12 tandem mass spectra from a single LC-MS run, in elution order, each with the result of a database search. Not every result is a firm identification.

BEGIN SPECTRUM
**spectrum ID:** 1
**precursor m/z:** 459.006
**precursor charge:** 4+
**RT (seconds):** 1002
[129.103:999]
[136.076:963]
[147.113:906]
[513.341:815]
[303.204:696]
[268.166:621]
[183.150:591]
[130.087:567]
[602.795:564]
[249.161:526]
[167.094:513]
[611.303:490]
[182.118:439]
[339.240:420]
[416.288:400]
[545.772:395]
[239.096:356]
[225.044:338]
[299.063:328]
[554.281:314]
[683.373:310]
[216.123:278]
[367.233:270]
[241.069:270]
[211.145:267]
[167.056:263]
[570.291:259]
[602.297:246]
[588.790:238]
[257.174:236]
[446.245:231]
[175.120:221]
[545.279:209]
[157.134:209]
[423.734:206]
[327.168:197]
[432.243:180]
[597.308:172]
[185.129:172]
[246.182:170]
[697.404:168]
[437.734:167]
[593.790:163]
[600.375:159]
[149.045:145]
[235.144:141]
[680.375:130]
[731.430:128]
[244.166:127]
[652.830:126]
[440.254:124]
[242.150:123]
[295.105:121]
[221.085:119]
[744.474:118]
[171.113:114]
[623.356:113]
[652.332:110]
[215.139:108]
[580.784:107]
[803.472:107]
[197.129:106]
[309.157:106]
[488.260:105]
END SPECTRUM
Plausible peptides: {"QIRIEGH[Carbamidomethyl]TDNVPIGVK": "65%"}
Peak assignments: y1-H2O 129.103 | y1 147.113 | y5 513.341 | y3 303.204 | int. PIG 268.166 | y1-NH3 130.087 | b10-NH3 2+ 602.795 | b10 2+ 611.303 | y4 416.288 | b9-NH3 2+ 545.772 | b9 2+ 554.281 | int. VPIG 367.233 | b10-H2O 2+ 602.297 | y5 2+ 257.174 | b7 2+ 446.245 | b9-H2O 2+ 545.279 | y2 246.182 | b6 697.404 | b7-NH3 2+ 437.734 | b6-NH3 680.375 | y12-H2O 2+ 652.830 | b2 242.150 | b5-NH3 623.356 | b8-NH3 2+ 488.260

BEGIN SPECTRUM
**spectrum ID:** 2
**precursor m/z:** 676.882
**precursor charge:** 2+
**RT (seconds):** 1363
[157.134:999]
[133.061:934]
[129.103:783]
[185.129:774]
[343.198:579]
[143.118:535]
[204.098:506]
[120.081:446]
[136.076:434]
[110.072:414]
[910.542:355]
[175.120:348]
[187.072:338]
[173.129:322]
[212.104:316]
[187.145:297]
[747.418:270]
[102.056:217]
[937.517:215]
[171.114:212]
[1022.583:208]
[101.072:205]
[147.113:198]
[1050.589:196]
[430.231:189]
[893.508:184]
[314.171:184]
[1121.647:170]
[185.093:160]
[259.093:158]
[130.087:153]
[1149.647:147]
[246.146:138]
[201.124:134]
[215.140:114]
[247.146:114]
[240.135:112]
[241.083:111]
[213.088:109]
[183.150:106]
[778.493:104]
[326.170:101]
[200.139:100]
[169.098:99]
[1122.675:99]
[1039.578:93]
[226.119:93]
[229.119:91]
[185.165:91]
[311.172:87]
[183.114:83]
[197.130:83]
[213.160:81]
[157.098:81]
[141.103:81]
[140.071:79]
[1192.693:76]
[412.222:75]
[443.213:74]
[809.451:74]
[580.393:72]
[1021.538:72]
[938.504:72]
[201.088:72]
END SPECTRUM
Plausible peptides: {"ALEEPIRQIVAN": "99%"}
Theoretical neutral mass: 1351.7460 Da; Matched intensity: 40%; From protein: Chaperonin GroEL (groEL, A0A0K2G9S5); Residues: 444-455
Peak assignments: a2 157.134 | y1 133.061 | b2 185.129 | y2 204.098 | y8 910.542 | y2-NH3 187.072 | imm(E) 102.056 | b8 937.517 | y9-NH3 1022.583 | imm(Q) 101.072 | b9 1050.589 | y8-NH3 893.508 | b3 314.171 | b10 1149.647 | y9 1039.578 | b4 443.213 | b7 809.451

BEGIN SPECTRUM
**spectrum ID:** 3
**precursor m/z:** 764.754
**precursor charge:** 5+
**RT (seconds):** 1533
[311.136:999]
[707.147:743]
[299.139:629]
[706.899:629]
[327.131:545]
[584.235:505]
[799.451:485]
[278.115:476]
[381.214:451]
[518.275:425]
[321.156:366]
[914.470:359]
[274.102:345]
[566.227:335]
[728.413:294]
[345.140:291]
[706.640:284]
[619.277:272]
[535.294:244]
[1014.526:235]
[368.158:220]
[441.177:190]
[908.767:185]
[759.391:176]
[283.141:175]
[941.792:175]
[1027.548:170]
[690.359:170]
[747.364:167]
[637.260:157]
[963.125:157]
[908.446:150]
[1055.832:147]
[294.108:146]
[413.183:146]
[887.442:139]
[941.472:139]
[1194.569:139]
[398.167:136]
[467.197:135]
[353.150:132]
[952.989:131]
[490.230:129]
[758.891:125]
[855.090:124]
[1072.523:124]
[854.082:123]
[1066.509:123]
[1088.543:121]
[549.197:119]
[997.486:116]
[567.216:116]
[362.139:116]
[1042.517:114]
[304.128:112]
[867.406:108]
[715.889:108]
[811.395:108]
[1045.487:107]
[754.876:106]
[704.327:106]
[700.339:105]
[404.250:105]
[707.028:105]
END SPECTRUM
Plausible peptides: {"QQAGDTAGGYYYASN[Deamidated]RIEMPEHGGTHIDAPIHFSK": "35%", "Q[Deamidated]QAGDTAGGYYYASNRIEMPEHGGTHIDAPIHFSK": "15%", "QQAGDTAGGYYYASNRIEMPEHGGTHIDAPIHFSK selected as M+1": "10%"}
The extra dalton could be deamidation or an isotope peak.
Peak assignments for the leading candidate: b3-NH3 311.136 | b6-NH3 584.235 | y7 799.451 | int. GGY 278.115 | y3 381.214 | y4 518.275 | y8 914.470 | int. GDT 274.102 | y6 728.413 | int. AGDT 345.140 | b4-NH3 368.158 | int. GGYY 441.177 | y14 2+ 13C 759.391 | y9 1027.548 | y13 2+ 690.359 | y14 2+ 758.891

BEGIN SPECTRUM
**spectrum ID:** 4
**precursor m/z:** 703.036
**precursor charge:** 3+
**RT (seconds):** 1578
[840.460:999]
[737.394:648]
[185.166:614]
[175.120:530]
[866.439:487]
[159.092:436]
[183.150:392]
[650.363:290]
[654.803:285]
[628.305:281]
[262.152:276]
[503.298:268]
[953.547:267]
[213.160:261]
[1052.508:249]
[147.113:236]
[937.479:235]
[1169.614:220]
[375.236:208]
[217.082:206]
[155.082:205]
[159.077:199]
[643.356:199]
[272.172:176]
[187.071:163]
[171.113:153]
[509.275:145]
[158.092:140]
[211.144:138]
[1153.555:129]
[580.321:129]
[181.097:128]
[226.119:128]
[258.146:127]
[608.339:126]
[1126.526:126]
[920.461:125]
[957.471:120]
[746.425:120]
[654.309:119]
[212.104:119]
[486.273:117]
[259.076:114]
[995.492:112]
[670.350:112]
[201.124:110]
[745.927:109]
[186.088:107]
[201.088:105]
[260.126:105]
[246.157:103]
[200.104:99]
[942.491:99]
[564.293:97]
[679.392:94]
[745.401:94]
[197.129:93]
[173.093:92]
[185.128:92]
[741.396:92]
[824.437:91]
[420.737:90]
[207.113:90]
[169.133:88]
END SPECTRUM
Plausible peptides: {"VIVRQEDITDAESFQLSR selected as M+1": "99%"}
Theoretical neutral mass: 2105.0753 Da; Matched intensity: 56%; From protein: Ribonuclease Y (rny, A0A0K2GHX4); Residues: 485-502
Peak assignments: b7 840.460 | y6 737.394 | a2 185.166 | y1 175.120 | y7 866.439 | y5 650.363 | y2 262.152 | y4 503.298 | b8 953.547 | b2 213.160 | y9 1052.508 | y8 937.479 | b10 1169.614 | y3 375.236 | int. TD 217.082 | int. DA-CO 159.077 | int. DA 187.071 | y1-NH3 158.092 | y10 1153.555 | y8-NH3 920.461 | y4-NH3 486.273 | y17-NH3 2+ 995.492 | int. LS 201.124 | int. AE 201.088 | int. AE-CO 173.093 | b7 2+ 420.737

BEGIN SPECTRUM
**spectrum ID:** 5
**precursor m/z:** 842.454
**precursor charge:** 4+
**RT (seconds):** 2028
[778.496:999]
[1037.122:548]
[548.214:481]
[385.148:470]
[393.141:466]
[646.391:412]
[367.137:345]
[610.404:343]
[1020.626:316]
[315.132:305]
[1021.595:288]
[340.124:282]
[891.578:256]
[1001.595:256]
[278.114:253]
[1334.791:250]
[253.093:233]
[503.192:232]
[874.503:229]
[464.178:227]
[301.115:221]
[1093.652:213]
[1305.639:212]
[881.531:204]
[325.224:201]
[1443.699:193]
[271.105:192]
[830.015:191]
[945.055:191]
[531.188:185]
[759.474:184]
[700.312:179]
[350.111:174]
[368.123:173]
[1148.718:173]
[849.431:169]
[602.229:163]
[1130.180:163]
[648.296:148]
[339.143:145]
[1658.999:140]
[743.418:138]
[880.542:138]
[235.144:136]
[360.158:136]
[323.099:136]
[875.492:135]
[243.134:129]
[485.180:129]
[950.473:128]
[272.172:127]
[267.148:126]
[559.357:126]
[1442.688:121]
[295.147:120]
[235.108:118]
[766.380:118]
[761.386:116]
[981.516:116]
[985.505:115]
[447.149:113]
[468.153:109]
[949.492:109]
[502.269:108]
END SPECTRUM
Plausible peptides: {"[Formyl]-QNNYAVYNDAIAIETPVKWKELPAPIKPR": "75%"}
Peak assignments: y7 778.496 | y18 2+ 1037.122 | b4 548.214 | b3 385.148 | int. YND 393.141 | b3-H2O 367.137 | y5 610.404 | y9 1020.626 | y8 891.578 | y17 2+ 1001.595 | int. NY 278.114 | y11 1334.791 | b2-H2O 253.093 | int. YNDA 464.178 | int. NDA 301.115 | y19 2+ 1093.652 | int. PVK 325.224 | b2 271.105 | y14 2+ 830.015 | y16 2+ 945.055 | b4-NH3 531.188 | b6-H2O 700.312 | b3-NH3 368.123 | y10 1148.718 | b5-NH3 602.229 | y14 1658.999 | y15 2+ 880.542 | int. IE 243.134 | y2 272.172 | int. YA 235.108

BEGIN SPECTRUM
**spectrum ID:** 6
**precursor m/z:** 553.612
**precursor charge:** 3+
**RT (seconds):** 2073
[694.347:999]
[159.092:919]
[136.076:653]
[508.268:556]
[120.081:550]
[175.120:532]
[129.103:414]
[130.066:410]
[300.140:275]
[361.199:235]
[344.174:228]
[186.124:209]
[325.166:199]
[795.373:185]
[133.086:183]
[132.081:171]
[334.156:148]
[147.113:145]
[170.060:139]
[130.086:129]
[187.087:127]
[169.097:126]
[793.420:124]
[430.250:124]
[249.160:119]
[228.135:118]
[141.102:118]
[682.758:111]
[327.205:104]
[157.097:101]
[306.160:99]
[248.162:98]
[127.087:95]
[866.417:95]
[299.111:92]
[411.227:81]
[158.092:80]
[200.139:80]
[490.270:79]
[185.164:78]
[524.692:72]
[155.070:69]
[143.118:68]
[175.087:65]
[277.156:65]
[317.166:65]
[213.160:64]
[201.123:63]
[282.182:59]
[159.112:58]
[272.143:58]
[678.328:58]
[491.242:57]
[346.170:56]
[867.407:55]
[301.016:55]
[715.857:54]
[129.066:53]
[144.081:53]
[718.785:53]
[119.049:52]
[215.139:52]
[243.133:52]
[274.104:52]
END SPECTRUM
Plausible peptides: {"[Carbamidomethyl]-MKLYSDAVWFWR": "35%", "MK[Carbamidomethyl]LYSDAVWFWR": "35%"}
The peaks do not settle the modification site.
Peak assignments for the leading candidate: y4 694.347 | imm(W) 159.092 | imm(Y) 136.076 | y3 508.268 | imm(F) 120.081 | y1 175.120 | b2-NH3 300.140 | y2 361.199 | y2-NH3 344.174 | b6 795.373 | int. WF 334.156 | y5 793.420 | b3 430.250 | int. LY-CO 249.160 | int. WF-CO 306.160 | b7 866.417 | y1-NH3 158.092 | int. LY 277.156 | b2 317.166 | y3-NH3 491.242 | int. SDA 274.104

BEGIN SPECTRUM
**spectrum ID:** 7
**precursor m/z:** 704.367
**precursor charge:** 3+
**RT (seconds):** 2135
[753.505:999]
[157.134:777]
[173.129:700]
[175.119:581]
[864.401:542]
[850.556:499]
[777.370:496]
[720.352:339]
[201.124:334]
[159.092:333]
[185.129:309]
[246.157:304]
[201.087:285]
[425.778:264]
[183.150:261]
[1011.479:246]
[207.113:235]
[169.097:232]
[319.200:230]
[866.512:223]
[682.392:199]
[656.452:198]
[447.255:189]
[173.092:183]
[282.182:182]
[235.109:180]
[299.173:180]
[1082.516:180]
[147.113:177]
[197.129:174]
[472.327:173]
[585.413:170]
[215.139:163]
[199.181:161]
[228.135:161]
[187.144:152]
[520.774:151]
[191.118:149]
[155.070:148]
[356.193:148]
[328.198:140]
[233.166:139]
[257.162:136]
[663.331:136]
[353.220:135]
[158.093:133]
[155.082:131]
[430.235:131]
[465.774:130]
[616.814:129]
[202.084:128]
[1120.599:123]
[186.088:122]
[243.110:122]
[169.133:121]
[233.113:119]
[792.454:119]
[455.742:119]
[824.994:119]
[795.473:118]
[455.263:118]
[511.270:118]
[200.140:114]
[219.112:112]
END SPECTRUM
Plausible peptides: {"AIGGGIVGGLAYAFSGGSEQTAK": "98%"}
Theoretical neutral mass: 2110.0695 Da; Matched intensity: 38%; From protein: Uncharacterized protein (NITMOv2_0186, A0A0K2G6M7); Residues: 67-89
Peak assignments: a2 157.134 | y9 864.401 | y8 777.370 | y7 720.352 | y2-NH3 201.124 | b2 185.129 | y10 1011.479 | y3 319.200 | b11 866.512 | b9 682.392 | y4 447.255 | b4 299.173 | y11 1082.516 | y1 147.113 | int. IGG 228.135 | b5 356.193 | a5 328.198 | y6 663.331 | y4-NH3 430.235 | int. SGG 202.084 | b10 795.473 | y2-H2O 200.140

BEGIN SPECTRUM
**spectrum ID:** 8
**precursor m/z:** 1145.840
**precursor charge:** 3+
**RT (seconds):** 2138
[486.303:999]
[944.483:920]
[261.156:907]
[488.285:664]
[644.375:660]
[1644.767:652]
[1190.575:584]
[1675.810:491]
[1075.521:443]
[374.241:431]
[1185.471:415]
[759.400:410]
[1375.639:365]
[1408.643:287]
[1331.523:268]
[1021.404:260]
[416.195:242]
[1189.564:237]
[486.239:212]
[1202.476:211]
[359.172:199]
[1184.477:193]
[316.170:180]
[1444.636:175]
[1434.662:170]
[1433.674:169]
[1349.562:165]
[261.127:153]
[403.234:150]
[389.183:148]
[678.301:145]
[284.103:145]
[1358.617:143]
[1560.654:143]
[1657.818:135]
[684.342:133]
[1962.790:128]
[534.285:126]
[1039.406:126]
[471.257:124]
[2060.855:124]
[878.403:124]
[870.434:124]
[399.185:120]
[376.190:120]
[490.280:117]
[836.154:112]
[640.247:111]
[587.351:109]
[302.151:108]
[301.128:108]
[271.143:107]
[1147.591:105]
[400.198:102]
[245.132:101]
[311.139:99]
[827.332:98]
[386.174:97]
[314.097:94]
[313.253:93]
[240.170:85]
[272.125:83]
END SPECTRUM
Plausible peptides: not identified

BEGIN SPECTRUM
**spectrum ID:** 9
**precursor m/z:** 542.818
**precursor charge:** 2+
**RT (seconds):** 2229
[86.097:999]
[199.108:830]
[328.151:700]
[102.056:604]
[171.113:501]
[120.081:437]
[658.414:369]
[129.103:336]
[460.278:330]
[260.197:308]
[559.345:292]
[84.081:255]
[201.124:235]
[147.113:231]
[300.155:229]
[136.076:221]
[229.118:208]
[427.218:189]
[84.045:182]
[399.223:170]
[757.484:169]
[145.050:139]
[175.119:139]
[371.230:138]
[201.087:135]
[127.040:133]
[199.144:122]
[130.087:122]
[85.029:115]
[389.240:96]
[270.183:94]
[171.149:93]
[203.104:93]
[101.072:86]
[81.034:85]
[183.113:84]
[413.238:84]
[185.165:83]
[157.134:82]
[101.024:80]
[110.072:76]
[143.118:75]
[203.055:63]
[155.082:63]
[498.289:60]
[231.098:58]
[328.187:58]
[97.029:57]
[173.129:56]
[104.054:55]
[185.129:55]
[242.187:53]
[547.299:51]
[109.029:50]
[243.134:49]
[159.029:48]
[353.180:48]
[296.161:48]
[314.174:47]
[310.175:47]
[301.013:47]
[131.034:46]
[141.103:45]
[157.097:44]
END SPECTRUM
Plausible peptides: {"[Formyl]-AVEVVVAELK": "90%"}
Theoretical neutral mass: 1083.6176 Da; Matched intensity: 75%; From protein: Chaperonin GroEL (groEL, A0A0K2G9S5); Residues: 122-131
Peak assignments: imm(L/I) 86.097 | b2 199.108 | b3 328.151 | imm(E) 102.056 | a2 171.113 | y6 658.414 | y1-H2O 129.103 | y4 460.278 | y2 260.197 | y5 559.345 | imm(K-NH3) 84.081 | int. VE-CO 201.124 | y1 147.113 | a3 300.155 | int. VE 229.118 | b4 427.218 | imm(E-H2O) 84.045 | a4 399.223 | y7 757.484 | y3-H2O 371.230 | int. AE 201.087 | int. VV 199.144 | y1-NH3 130.087 | y3 389.240 | int. VVA 270.183 | int. VV-CO 171.149 | int. VAEL 413.238 | int. VEV 328.187 | y2-H2O 242.187 | int. EL 243.134 | int. AEL-H2O 296.161 | int. AEL 314.174 | int. VEV-H2O 310.175

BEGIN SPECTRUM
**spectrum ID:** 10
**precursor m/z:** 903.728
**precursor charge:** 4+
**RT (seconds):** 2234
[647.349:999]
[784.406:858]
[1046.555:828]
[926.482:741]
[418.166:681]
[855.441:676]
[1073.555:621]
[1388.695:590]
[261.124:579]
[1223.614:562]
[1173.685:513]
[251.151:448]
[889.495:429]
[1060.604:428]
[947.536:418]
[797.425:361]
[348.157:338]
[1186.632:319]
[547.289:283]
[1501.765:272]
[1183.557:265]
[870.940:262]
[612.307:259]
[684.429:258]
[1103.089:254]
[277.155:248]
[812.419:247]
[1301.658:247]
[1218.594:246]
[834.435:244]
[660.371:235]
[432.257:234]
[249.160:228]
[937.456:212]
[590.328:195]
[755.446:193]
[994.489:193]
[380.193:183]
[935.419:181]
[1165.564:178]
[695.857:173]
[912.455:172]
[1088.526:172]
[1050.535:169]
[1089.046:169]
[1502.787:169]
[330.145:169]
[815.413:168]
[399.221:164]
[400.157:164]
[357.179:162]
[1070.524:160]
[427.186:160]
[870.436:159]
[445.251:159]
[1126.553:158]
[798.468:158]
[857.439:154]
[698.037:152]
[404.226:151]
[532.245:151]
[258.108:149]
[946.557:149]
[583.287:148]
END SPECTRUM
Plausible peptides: {"SAHQTGQNLLDQIIPPHIQERVDESVAFAQLR selected as M+1": "35%"}
Peak assignments: b19 2+ 1046.555 | b13-H2O 1388.695 | b14-H2O 1501.765 | y19 2+ 1103.089 | b9 937.456 | b11 1165.564 | b10 1050.535 | b14-NH3 1502.787 | y14-H2O 2+ 815.413 | b16 2+ 857.439 | b19 3+ 698.037 | b11 2+ 583.287

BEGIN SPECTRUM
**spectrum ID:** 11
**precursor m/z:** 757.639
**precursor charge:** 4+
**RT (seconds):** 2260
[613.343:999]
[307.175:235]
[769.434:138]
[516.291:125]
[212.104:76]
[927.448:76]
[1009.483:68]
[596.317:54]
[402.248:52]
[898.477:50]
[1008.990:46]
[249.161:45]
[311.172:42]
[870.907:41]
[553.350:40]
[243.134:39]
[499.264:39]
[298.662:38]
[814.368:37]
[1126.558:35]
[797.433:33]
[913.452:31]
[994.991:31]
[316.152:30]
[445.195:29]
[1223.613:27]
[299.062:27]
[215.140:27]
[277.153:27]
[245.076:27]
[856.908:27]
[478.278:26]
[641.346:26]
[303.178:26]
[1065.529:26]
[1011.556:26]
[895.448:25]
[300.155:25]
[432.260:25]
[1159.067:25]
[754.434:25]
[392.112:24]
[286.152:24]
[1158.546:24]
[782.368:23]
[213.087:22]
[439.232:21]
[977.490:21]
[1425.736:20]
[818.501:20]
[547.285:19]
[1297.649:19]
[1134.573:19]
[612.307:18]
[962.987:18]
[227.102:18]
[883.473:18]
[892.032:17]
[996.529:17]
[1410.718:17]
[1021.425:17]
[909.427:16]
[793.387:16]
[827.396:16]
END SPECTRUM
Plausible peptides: {"SIDEM[Oxidation]KDADELIGH[Carbamidomethyl]ILYLEGVPNVQR": "45%", "SIDEM[Oxidation]KDADE[Carbamidomethyl]LIGHILYLEGVPNVQR": "15%", "SIDEM[Oxidation]K[Carbamidomethyl]DADELIGHILYLEGVPNVQR": "10%"}
The peaks do not settle the modification site.
Peak assignments for the leading candidate: y5 613.343 | y5 2+ 307.175 | y7 769.434 | y4 516.291 | int. PN 212.104 | b16 2+ 927.448 | b17 2+ 13C 1009.483 | y5-NH3 596.317 | y3 402.248 | y8 898.477 | b17 2+ 1008.990 | int. LY-CO 249.161 | int. VPN 311.172 | b15 2+ 870.907 | int. EL 243.134 | y4-NH3 499.264 | y5-NH3 2+ 298.662 | b14 2+ 814.368 | b3 316.152 | b4 445.195 | int. EL-CO 215.140 | int. LY 277.153 | int. DE 245.076 | int. LIGH[Carbamidomethyl] 478.278 | y2 303.178 | b18 2+ 1065.529 | y9 1011.556 | int. LEG 300.155 | int. DEM[Oxidation] 392.112 | y2-NH3 286.152 | int. PNVQ 439.232 | b9 1021.425

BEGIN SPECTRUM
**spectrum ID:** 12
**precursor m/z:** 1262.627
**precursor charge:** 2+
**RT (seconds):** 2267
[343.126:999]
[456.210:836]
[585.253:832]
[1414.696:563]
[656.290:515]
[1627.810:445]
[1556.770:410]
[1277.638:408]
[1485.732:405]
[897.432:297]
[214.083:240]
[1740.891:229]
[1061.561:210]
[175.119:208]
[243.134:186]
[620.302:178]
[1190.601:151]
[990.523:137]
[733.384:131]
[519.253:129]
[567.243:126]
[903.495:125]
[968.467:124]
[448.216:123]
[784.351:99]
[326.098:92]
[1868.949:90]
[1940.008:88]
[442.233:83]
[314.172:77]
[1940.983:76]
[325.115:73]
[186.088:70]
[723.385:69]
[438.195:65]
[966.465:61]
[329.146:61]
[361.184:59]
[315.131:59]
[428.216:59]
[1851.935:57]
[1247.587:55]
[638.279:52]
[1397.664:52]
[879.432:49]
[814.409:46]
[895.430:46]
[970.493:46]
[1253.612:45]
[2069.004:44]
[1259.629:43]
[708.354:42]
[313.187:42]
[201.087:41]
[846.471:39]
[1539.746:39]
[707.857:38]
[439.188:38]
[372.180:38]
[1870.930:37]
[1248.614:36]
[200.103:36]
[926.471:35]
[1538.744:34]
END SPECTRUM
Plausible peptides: {"[Formyl]-NAELEAQLAAAHSEASGLLTASGER": "90%"}
Theoretical neutral mass: 2523.2201 Da; Matched intensity: 94%; From protein: Putative Outer membrane protein, OmpA/MotB family (NITMOv2_0198, A0A0K2G6R5); Residues: 172-196
Peak assignments: b3 343.126 | b4 456.210 | b5 585.253 | y14 1414.696 | b6 656.290 | y17 1627.810 | y16 1556.770 | y13 1277.638 | y15 1485.732 | b8 897.432 | b2 214.083 | y18 1740.891 | y11 1061.561 | y1 175.119 | int. EL 243.134 | y6 620.302 | y12 1190.601 | y10 990.523 | y7 733.384 | y5 519.253 | b5-H2O 567.243 | y9 903.495 | b9 968.467 | y4 448.216 | b7 784.351 | b3-NH3 326.098 | y19 1868.949 | int. LEAQ 442.233 | int. AEL 314.172 | b3-H2O 325.115 | a2 186.088 | b4-H2O 438.195 | int. EAQ 329.146 | y3 361.184 | a3 315.131 | a4 428.216 | y19-NH3 1851.935 | b6-H2O 638.279 | y14-NH3 1397.664 | y17 2+ 814.409 | y20 2+ 970.493 | precursor-H2O 2+ 1253.612 | y13-H2O 1259.629 | y14 2+ 13C 708.354 | int. AQL 313.187 | int. AE 201.087 | y8 846.471 | y16-NH3 1539.746 | y14 2+ 707.857 | b4-NH3 439.188 | int. ELE 372.180 | int. AQ 200.103 | y19-NH3 2+ 926.471

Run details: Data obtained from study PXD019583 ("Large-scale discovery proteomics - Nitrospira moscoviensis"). Biological source: Nitrospira moscoviensis. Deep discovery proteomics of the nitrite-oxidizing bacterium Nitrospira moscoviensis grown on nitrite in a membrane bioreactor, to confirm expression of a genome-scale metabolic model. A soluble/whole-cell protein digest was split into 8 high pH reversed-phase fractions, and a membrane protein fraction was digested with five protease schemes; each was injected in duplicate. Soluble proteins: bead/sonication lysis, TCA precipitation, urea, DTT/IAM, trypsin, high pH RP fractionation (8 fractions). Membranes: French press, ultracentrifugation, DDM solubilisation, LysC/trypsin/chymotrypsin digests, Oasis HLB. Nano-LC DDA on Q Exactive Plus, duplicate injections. Experimental condition: strain: M-1; genome: NZ_CP011801.1; material: cells; medium: NOB mineral salts medium with nitrite; setting: membrane bioreactor, steady state; extract: membrane protein fraction (DDM solubilised). The protease here was trypsin.